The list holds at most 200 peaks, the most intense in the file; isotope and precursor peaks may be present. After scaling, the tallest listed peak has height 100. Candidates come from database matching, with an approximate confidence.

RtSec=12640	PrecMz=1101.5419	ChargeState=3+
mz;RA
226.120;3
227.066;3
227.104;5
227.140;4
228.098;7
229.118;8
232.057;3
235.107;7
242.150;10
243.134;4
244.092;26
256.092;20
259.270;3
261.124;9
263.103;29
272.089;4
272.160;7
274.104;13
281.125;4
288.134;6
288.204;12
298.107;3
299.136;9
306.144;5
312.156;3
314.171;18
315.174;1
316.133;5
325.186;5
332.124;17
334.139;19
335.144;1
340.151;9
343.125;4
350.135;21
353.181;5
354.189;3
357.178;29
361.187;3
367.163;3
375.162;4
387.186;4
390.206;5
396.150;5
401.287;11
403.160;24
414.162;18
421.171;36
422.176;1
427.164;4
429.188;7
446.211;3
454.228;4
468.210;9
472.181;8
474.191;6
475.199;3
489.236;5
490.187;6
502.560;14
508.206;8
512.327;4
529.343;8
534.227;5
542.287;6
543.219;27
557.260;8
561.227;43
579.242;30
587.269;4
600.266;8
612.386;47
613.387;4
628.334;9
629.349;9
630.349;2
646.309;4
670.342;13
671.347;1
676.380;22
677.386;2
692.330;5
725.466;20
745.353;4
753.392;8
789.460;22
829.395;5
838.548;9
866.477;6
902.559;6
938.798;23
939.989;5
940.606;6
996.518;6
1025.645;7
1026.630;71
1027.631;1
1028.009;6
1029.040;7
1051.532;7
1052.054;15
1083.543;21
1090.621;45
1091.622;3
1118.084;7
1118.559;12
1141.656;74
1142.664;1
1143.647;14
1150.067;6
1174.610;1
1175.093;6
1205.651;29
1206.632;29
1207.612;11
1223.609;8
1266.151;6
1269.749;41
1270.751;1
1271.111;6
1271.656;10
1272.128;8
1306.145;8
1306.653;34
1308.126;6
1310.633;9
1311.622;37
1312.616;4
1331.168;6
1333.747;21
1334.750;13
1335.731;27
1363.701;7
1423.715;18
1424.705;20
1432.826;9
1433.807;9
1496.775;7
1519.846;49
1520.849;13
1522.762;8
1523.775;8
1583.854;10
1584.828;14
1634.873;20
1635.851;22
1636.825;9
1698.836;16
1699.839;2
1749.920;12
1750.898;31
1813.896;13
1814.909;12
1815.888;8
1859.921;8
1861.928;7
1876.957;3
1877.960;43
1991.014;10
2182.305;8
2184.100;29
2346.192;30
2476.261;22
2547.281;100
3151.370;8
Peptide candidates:
1. SAFDSAIAELDQLQDDSYKDSTLIM[Oxidation]QLLR (prob. 0.95)
Modified residues: oxidation on M25
Chemical formula: C142H228N36O52S
Calculated monoisotopic mass: 3301.6024 Da
Precursor mass error: +0.4 ppm
Intensity explained: 52%
Bonds covered: 17 of 28
Residues the ladder does not order: S1-F3, A8-Q12, L13-Q14, S17-Y18, S21-T22, L28-R29
Assigned peaks: 256.092 [DSA-H2O internal] | 272.160 [SAI internal] | 274.104 [DSA internal] | 288.134 [b3-H2O+] | 288.204 [y2+] | 306.144 [b3+] | 314.171 [IAE internal] | 315.174 [IAE internal isotope] | 332.124 [FDS-H2O internal] | 334.139 [AFD internal] | 335.144 [AFD internal isotope] | 350.135 [FDS internal] | 357.178 [LDQ internal] | 387.186 [DSAI internal] | 401.287 [y3+] | 403.160 [b4-H2O+] | 421.171 [b4+] | 422.176 [b4+ isotope] | 490.187 [b5-H2O+] | 508.206 [b5+] | 512.327 [y4-NH3+] | 529.343 [y4+] | 561.227 [b6-H2O+] | 579.242 [b6+] | 612.386 [y5-CH4SO+] | 613.387 [y5-CH4SO+ isotope] | 676.380 [y5+] | 677.386 [y5+ isotope] | 692.330 [b7+] | 725.466 [y6-CH4SO+] | 745.353 [b8-H2O+] | 789.460 [y6+] | 838.548 [y7-CH4SO+] | 902.559 [y7+] | 1026.630 [y9-CH4SO+] | 1027.631 [y9-CH4SO+ isotope] | 1028.009 [y17++] | 1083.543 [y18-NH3++] | 1090.621 [y9+] | 1091.622 [y9+ isotope] | 1141.656 [y10-CH4SO+] | 1142.664 [y10-CH4SO+ isotope] | 1205.651 [y10+] | 1269.749 [y11-CH4SO+] | 1270.751 [y11-CH4SO+ isotope] | 1306.145 [y22++] | 1333.747 [y11+] | 1334.750 [y11+ isotope] | 1519.846 [y13-CH4SO+] | 1520.849 [y13-CH4SO+ isotope] | 1583.854 [y13+] | 1634.873 [y14-CH4SO+] | 1813.896 [y15+] | 1814.909 [y15+ isotope] | 1877.960 [y16-CH4SO+] | 2476.261 [y21-CH4SO+] | 2547.281 [y22-CH4SO+]

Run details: Organism: Schistosoma mansoni. Sample details: material: male posterior third (back end); time: adult, 45 days after mouse infection; sex: male. Digestion protease: trypsin.